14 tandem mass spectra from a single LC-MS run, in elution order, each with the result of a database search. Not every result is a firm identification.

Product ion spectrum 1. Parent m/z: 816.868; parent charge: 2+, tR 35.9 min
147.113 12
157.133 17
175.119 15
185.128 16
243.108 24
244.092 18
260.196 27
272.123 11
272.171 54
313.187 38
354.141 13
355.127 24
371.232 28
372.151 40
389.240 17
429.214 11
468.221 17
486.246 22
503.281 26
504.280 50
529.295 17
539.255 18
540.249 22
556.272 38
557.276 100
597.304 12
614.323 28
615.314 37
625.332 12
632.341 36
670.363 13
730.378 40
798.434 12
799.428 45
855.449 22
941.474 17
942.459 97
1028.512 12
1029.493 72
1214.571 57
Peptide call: EAAM[+15.9949]GQSPN[+0.9840]SNSAVPR
Est. probability: 90%
Peak labels:
147.113 12 ?
157.133 17 ?
175.119 15 y1
185.128 16 ?
243.108 24 ?
244.092 18 ?
260.196 27 ?
272.123 11 b3
272.171 54 y2
313.187 38 ?
354.141 13 ?
355.127 24 ?
371.232 28 ?
372.151 40 ?
389.240 17 ?
429.214 11 ?
468.221 17 ?
486.246 22 ?
503.281 26 ?
504.280 50 ?
529.295 17 ?
539.255 18 ?
540.249 22 ?
556.272 38 ?
557.276 100 ?
597.304 12 ?
614.323 28 ?
615.314 37 ?
625.332 12 ?
632.341 36 ?
670.363 13 ?
730.378 40 y7
798.434 12 ?
799.428 45 ?
855.449 22 ?
941.474 17 ?
942.459 97 y9
1028.512 12 ?
1029.493 72 y10
1214.571 57 y12

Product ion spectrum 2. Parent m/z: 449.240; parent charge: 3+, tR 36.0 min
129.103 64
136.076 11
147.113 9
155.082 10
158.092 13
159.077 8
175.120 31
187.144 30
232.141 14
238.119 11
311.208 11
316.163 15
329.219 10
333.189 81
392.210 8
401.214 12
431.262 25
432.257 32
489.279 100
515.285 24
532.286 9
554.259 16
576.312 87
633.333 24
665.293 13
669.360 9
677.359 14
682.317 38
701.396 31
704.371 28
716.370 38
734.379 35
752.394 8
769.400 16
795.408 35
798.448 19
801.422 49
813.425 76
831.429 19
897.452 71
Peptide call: SKLN[+0.9840]APGTSGVTGR
Est. probability: 95%
Peak labels:
129.103 64 ?
136.076 11 ?
147.113 9 ?
155.082 10 internal-PG
158.092 13 y1-NH3
159.077 8 internal-GT
175.120 31 y1
187.144 30 ?
232.141 14 y2
238.119 11 ?
311.208 11 b3-H2O
316.163 15 y3-NH3
329.219 10 b3
333.189 81 y3
392.210 8 ?
401.214 12 ?
431.262 25 ?
432.257 32 y4
489.279 100 y5
515.285 24 b5
532.286 9 ?
554.259 16 ?
576.312 87 y6
633.333 24 ?
665.293 13 ?
669.360 9 b7
677.359 14 y7
682.317 38 ?
701.396 31 ?
704.371 28 ?
716.370 38 y8-H2O
734.379 35 y8
752.394 8 b8-H2O
769.400 16 ?
795.408 35 ?
798.448 19 ?
801.422 49 ?
813.425 76 y9-H2O
831.429 19 y9
897.452 71 ?

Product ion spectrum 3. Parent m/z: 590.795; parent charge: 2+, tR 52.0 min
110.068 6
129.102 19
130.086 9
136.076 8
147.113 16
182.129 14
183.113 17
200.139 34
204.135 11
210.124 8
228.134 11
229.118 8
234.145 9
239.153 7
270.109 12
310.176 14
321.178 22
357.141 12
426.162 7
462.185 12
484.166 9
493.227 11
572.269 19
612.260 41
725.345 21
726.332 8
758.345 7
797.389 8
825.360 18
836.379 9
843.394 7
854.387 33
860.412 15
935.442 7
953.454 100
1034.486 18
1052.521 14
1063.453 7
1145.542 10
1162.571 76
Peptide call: QVVEIPGDSSK with a sodium ion in place of a proton (+21.982 Da) (unlocalised)
Est. probability: 90%
Peak labels:
110.068 6 ?
129.102 19 y1-H2O
130.086 9 y1-NH3
136.076 8 ?
147.113 16 y1
182.129 14 ?
183.113 17 ?
200.139 34 a2
204.135 11 ?
210.124 8 b2-H2O
228.134 11 b2
229.118 8 internal-VE
234.145 9 y2
239.153 7 ?
270.109 12 ?
310.176 14 b3-NH3
321.178 22 y3
357.141 12 ?
426.162 7 ?
462.185 12 ?
484.166 9 ?
493.227 11 ?
572.269 19 ?
612.260 41 y6
725.345 21 y7
726.332 8 ?
758.345 7 ?
797.389 8 ?
825.360 18 ?
836.379 9 y8-H2O
843.394 7 b8-NH3
854.387 33 y8
860.412 15 b8
935.442 7 y9-H2O
953.454 100 y9
1034.486 18 b10
1052.521 14 y10
1063.453 7 ?
1145.542 10 ?
1162.571 76 ?

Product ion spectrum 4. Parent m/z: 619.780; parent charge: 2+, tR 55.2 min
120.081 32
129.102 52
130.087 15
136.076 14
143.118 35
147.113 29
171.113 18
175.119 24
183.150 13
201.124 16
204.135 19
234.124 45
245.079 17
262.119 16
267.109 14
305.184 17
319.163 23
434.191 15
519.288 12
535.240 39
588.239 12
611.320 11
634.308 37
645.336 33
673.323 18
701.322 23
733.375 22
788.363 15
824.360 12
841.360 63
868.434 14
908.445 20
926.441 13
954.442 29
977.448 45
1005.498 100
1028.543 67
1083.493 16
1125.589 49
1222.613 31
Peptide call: NFDEVVTDN[+0.9840]GK
Est. probability: 99%
Peak labels:
120.081 32 imm F
129.102 52 y1-H2O
130.087 15 y1-NH3
136.076 14 ?
143.118 35 ?
147.113 29 y1
171.113 18 ?
175.119 24 ?
183.150 13 ?
201.124 16 ?
204.135 19 y2
234.124 45 a2
245.079 17 ?
262.119 16 b2
267.109 14 ?
305.184 17 ?
319.163 23 y3
434.191 15 y4
519.288 12 ?
535.240 39 y5
588.239 12 b5-NH3
611.320 11 ?
634.308 37 y6
645.336 33 ?
673.323 18 ?
701.322 23 ?
733.375 22 y7
788.363 15 ?
824.360 12 ?
841.360 63 ?
868.434 14 ?
908.445 20 ?
926.441 13 ?
954.442 29 ?
977.448 45 y9
1005.498 100 ?
1028.543 67 ?
1083.493 16 ?
1125.589 49 ?
1222.613 31 ?

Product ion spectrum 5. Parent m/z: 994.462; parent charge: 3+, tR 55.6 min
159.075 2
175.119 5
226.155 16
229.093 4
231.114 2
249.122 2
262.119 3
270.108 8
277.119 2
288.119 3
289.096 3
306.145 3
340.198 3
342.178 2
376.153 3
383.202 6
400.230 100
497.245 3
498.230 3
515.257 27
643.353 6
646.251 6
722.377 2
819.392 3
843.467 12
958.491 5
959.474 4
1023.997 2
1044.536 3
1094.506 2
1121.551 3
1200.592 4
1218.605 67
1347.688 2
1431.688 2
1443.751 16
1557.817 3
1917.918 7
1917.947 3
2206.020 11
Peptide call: GTEFNNLC[+57.0215]QSSGENPKPYDTVKD[+14.0157]GPGR
Est. probability: 60%
Runners-up: GTEFNNLC[+57.0215]QSSGENPKPYDTVKDGPGR[+14.0157] 20%; other 20%
Peak labels under the best match:
159.075 2 b2
175.119 5 y1
226.155 16 internal-PK
229.093 4 internal-NN
231.114 2 ?
249.122 2 y5-H2O++
262.119 3 internal-FN
270.108 8 b3-H2O
277.119 2 internal-EF
288.119 3 b3
289.096 3 internal-C[+57.0215]Q
306.145 3 ?
340.198 3 internal-NPK
342.178 2 internal-NNL
376.153 3 ?
383.202 6 ?
400.230 100 ?
497.245 3 y5-H2O
498.230 3 y5-NH3
515.257 27 y5
643.353 6 y6
646.251 6 b6-NH3
722.377 2 y13++
819.392 3 ?
843.467 12 y8
958.491 5 y9
959.474 4 y18++
1023.997 2 ?
1044.536 3 ?
1094.506 2 y20-H2O++
1121.551 3 y10
1200.592 4 y11-H2O
1218.605 67 y11
1347.688 2 ?
1431.688 2 ?
1443.751 16 y13
1557.817 3 y14
1917.918 7 y18
1917.947 3 ?
2206.020 11 y20

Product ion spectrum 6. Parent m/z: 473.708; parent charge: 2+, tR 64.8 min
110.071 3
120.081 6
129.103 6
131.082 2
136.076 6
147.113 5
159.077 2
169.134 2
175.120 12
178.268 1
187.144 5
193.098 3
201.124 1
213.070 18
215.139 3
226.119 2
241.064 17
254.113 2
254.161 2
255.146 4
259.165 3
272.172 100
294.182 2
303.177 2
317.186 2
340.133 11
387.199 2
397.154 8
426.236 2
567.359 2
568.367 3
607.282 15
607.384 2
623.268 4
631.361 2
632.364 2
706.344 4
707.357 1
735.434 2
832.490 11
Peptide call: C[+39.9949]PVGYDPR
Est. probability: 75%
Runners-up: other 25%
Peak labels:
110.071 3 ?
120.081 6 ?
129.103 6 ?
131.082 2 ?
136.076 6 imm Y
147.113 5 ?
159.077 2 ?
169.134 2 ?
175.120 12 y1
178.268 1 ?
187.144 5 ?
193.098 3 ?
201.124 1 ?
213.070 18 a2
215.139 3 ?
226.119 2 ?
241.064 17 b2
254.113 2 ?
254.161 2 y2-H2O
255.146 4 y2-NH3
259.165 3 ?
272.172 100 y2
294.182 2 ?
303.177 2 ?
317.186 2 ?
340.133 11 b3
387.199 2 y3
397.154 8 b4
426.236 2 ?
567.359 2 ?
568.367 3 ?
607.282 15 y5
607.384 2 ?
623.268 4 ?
631.361 2 ?
632.364 2 ?
706.344 4 ?
707.357 1 ?
735.434 2 ?
832.490 11 ?

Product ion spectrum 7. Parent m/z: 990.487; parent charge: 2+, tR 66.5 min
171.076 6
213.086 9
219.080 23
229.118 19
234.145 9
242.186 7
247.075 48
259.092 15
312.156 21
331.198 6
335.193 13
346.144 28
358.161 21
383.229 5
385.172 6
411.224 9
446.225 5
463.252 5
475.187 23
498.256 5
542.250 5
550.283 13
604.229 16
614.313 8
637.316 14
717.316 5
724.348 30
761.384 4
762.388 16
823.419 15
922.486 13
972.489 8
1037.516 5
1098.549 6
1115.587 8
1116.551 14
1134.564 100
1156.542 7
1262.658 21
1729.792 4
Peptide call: DMVEELKPDVVSSSQTSK as its M+1 isotope
Est. probability: 99%
Peak labels:
171.076 6 ?
213.086 9 internal-PD
219.080 23 a2
229.118 19 internal-VE
234.145 9 y2
242.186 7 internal-LK
247.075 48 b2
259.092 15 internal-EE
312.156 21 internal-PDV
331.198 6 ?
335.193 13 y3
346.144 28 b3
358.161 21 internal-VEE
383.229 5 ?
385.172 6 ?
411.224 9 internal-PDVV
446.225 5 y4-NH3
463.252 5 y4
475.187 23 b4
498.256 5 internal-PDVVS
542.250 5 ?
550.283 13 y5
604.229 16 b5
614.313 8 ?
637.316 14 y6
717.316 5 b6
724.348 30 y7
761.384 4 ?
762.388 16 ?
823.419 15 y8
922.486 13 y9
972.489 8 ?
1037.516 5 y10
1098.549 6 ?
1115.587 8 ?
1116.551 14 y11-H2O
1134.564 100 y11
1156.542 7 ?
1262.658 21 y12
1729.792 4 ?

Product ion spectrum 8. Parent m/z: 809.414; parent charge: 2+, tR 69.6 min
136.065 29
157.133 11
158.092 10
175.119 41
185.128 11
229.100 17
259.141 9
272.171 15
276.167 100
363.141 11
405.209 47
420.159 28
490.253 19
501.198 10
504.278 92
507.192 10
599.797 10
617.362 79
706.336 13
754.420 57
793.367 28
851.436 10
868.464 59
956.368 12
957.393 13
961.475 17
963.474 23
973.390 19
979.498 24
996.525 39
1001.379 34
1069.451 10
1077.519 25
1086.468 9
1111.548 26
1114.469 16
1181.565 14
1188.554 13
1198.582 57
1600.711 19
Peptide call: AILNQNGLSSIESDR as its M+1 isotope
Est. probability: 75%
Runners-up: AILN[+0.9840]QNGLSSIESDR 10%; other 15%
Peak labels under the best match:
136.065 29 ?
157.133 11 a2
158.092 10 y1-NH3
175.119 41 y1
185.128 11 b2
229.100 17 ?
259.141 9 ?
272.171 15 ?
276.167 100 ?
363.141 11 ?
405.209 47 ?
420.159 28 ?
490.253 19 ?
501.198 10 ?
504.278 92 ?
507.192 10 ?
599.797 10 ?
617.362 79 ?
706.336 13 y6
754.420 57 ?
793.367 28 y7
851.436 10 ?
868.464 59 ?
956.368 12 ?
957.393 13 ?
961.475 17 ?
963.474 23 y9
973.390 19 ?
979.498 24 ?
996.525 39 ?
1001.379 34 ?
1069.451 10 ?
1077.519 25 y10
1086.468 9 ?
1111.548 26 ?
1114.469 16 ?
1181.565 14 ?
1188.554 13 y11-NH3
1198.582 57 ?
1600.711 19 ?

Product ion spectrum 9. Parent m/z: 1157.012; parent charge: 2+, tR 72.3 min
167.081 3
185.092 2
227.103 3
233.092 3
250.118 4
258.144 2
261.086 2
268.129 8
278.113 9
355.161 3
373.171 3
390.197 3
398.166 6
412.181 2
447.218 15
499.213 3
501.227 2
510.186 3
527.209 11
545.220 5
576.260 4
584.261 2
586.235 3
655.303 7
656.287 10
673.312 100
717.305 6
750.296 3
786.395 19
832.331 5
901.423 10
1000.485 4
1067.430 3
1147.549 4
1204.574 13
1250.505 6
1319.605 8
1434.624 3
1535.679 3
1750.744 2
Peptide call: YNPSTSGATDN[+0.9840]GFVDIPEGNEK
Est. probability: 99%
Peak labels:
167.081 3 internal-PS-H2O
185.092 2 internal-PS
227.103 3 internal-PE
233.092 3 ?
250.118 4 a2
258.144 2 y2-H2O
261.086 2 b2-NH3
268.129 8 ?
278.113 9 b2
355.161 3 ?
373.171 3 y3-NH3
390.197 3 y3
398.166 6 internal-PEGN
412.181 2 ?
447.218 15 y4
499.213 3 ?
501.227 2 internal-PSTSGA
510.186 3 ?
527.209 11 internal-PEGNE
545.220 5 ?
576.260 4 y5
584.261 2 ?
586.235 3 ?
655.303 7 y6-H2O
656.287 10 y6-NH3
673.312 100 y6
717.305 6 ?
750.296 3 ?
786.395 19 y7
832.331 5 ?
901.423 10 y8
1000.485 4 y9
1067.430 3 ?
1147.549 4 y10
1204.574 13 y11
1250.505 6 ?
1319.605 8 y12
1434.624 3 y13
1535.679 3 y14
1750.744 2 ?

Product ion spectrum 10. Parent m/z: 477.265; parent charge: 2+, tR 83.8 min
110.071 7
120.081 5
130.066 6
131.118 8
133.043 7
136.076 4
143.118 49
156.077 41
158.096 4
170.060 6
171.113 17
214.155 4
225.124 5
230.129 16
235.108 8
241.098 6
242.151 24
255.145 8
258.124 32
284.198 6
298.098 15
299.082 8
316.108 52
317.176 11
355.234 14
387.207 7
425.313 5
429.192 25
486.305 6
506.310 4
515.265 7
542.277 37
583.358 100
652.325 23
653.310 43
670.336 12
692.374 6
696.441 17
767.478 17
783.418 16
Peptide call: GIIQLLC[+57.0215]H
Est. probability: 50%
Runners-up: GLIQLLC[+57.0215]H 50%
Peak labels under the best match:
110.071 7 imm H
120.081 5 ?
130.066 6 ?
131.118 8 ?
133.043 7 imm C(cam)
136.076 4 ?
143.118 49 a2
156.077 41 y1
158.096 4 ?
170.060 6 ?
171.113 17 b2
214.155 4 internal-IQ-CO
225.124 5 ?
230.129 16 ?
235.108 8 ?
241.098 6 ?
242.151 24 internal-IQ
255.145 8 ?
258.124 32 ?
284.198 6 b3
298.098 15 y2-H2O
299.082 8 ?
316.108 52 y2
317.176 11 ?
355.234 14 internal-IIQ
387.207 7 internal-LLC[+57.0215]
425.313 5 ?
429.192 25 y3
486.305 6 ?
506.310 4 ?
515.265 7 internal-QLLC[+57.0215]
542.277 37 y4
583.358 100 ?
652.325 23 ?
653.310 43 y5-NH3
670.336 12 y5
692.374 6 ?
696.441 17 ?
767.478 17 ?
783.418 16 y6

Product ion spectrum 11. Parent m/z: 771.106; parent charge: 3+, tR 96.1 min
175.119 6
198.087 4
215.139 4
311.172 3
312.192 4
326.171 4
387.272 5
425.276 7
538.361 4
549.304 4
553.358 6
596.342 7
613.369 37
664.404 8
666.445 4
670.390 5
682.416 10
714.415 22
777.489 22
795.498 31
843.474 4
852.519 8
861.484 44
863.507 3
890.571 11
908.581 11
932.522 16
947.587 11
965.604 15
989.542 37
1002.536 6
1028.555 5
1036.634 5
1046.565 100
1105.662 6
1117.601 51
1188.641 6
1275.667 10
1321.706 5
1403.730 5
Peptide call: no confident match

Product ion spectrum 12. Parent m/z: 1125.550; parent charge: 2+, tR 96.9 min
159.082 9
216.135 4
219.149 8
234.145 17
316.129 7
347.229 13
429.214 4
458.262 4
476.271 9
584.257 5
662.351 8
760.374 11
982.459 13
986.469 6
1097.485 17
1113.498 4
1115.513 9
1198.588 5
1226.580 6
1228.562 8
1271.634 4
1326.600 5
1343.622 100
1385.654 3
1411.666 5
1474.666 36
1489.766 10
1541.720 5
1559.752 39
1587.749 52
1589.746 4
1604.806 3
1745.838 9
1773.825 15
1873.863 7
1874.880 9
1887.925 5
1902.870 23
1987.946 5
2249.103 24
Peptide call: FVDGNARPEEIDMLWELSK as its M+1 isotope
Est. probability: 99%
Peak labels:
159.082 9 ?
216.135 4 y2-H2O
219.149 8 a2
234.145 17 y2
316.129 7 internal-WE
347.229 13 y3
429.214 4 internal-LWE
458.262 4 y4-H2O
476.271 9 y4
584.257 5 internal-PEEID
662.351 8 y5
760.374 11 b7
982.459 13 ?
986.469 6 b9
1097.485 17 ?
1113.498 4 ?
1115.513 9 b10
1198.588 5 ?
1226.580 6 ?
1228.562 8 ?
1271.634 4 ?
1326.600 5 b12-NH3
1343.622 100 b12
1385.654 3 ?
1411.666 5 ?
1474.666 36 b13
1489.766 10 ?
1541.720 5 ?
1559.752 39 a14
1587.749 52 b14
1589.746 4 ?
1604.806 3 ?
1745.838 9 a15
1773.825 15 b15
1873.863 7 ?
1874.880 9 a16
1887.925 5 y16
1902.870 23 b16
1987.946 5 ?
2249.103 24 parent

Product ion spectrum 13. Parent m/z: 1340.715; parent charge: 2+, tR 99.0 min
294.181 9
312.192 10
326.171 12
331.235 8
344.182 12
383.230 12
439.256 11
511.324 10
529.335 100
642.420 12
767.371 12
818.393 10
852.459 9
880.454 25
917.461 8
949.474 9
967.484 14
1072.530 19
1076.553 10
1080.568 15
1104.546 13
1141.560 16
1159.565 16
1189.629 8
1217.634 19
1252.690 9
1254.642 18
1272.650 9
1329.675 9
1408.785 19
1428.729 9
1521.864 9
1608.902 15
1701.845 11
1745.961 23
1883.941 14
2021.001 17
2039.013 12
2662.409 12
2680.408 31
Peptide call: E[+14.0157]LSLYDTVHSIGVASDLSHIPTIAK
Est. probability: 40%
Runners-up: other 60%
Peak labels:
294.181 9 internal-IPT-H2O
312.192 10 internal-IPT
326.171 12 b3-H2O
331.235 8 y3
344.182 12 b3
383.230 12 internal-PTIA
439.256 11 b4-H2O
511.324 10 y5-H2O
529.335 100 y5
642.420 12 y6
767.371 12 ?
818.393 10 b7-H2O
852.459 9 ?
880.454 25 ?
917.461 8 b8-H2O
949.474 9 ?
967.484 14 ?
1072.530 19 b9
1076.553 10 b20++
1080.568 15 ?
1104.546 13 ?
1141.560 16 b10-H2O
1159.565 16 b10
1189.629 8 ?
1217.634 19 ?
1252.690 9 y12
1254.642 18 b11-H2O
1272.650 9 b11
1329.675 9 b12
1408.785 19 y14
1428.729 9 b13
1521.864 9 y15
1608.902 15 y16
1701.845 11 b16
1745.961 23 y17
1883.941 14 b18-H2O
2021.001 17 b19-H2O
2039.013 12 b19
2662.409 12 ?
2680.408 31 parent

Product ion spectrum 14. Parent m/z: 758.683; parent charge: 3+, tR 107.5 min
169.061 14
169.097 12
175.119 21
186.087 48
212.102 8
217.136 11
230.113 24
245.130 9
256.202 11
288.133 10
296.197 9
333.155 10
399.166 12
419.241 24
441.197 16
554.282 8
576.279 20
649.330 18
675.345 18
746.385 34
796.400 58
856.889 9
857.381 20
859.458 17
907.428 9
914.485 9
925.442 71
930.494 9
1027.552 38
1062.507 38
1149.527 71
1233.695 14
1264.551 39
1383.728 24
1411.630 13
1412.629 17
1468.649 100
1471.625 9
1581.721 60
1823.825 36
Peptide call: ANFTQMLGFDSHEFTELMR
Est. probability: 99%
Peak labels:
169.061 14 b2-NH3
169.097 12 ?
175.119 21 y1
186.087 48 b2
212.102 8 internal-TQ-H2O
217.136 11 internal-ML-CO
230.113 24 internal-TQ
245.130 9 internal-ML
256.202 11 ?
288.133 10 ?
296.197 9 ?
333.155 10 b3
399.166 12 ?
419.241 24 y3
441.197 16 ?
554.282 8 ?
576.279 20 ?
649.330 18 y5
675.345 18 ?
746.385 34 ?
796.400 58 y6
856.889 9 y14++
857.381 20 ?
859.458 17 ?
907.428 9 y7-H2O
914.485 9 ?
925.442 71 y7
930.494 9 ?
1027.552 38 ?
1062.507 38 y8
1149.527 71 y9
1233.695 14 ?
1264.551 39 y10
1383.728 24 ?
1411.630 13 y11
1412.629 17 y11 isotope
1468.649 100 y12
1471.625 9 ?
1581.721 60 y13
1823.825 36 y15-NH3

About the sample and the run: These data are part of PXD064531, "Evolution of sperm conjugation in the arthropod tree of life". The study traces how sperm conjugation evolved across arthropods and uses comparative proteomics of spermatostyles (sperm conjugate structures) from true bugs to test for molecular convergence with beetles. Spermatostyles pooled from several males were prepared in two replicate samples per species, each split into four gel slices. Conditions of this sample: organism: Cuerna striata; material: spermatostyles (pooled from several males); extract: SDS-PAGE gel slice, in-gel tryptic digest; fraction: gel slice 3. The protease here was trypsin. The mass spectrometer used for acquisition was Orbitrap Fusion Lumos.